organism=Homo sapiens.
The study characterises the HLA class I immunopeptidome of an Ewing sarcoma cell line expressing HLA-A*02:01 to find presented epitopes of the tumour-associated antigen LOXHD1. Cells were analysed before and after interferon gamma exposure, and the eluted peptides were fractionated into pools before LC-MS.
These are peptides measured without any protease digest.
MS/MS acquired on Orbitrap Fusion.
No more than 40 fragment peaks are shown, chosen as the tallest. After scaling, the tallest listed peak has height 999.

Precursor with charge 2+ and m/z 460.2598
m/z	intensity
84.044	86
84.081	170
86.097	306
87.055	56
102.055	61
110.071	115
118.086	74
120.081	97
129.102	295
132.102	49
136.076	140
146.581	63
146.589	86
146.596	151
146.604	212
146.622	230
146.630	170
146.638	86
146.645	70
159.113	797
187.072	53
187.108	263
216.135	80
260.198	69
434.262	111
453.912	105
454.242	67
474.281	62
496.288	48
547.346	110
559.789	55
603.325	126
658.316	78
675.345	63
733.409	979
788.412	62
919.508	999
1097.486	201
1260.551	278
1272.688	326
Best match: SVGEISSKL - high, 99%
Modified residues: none; Calculated mass: 918.5022 Da; Bond coverage: 5 of 8; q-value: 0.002; Species: Homo sapiens
Annotated peaks:
919.508,prec
733.409,y7
159.113,a2
86.097,immonium L/I
187.108,b2
84.081,immonium K-NH3
434.262,y4
547.346,y5
84.044,immonium E-H2O
216.135,a3
260.198,y2
788.412,b8
102.055,immonium E
132.102,y1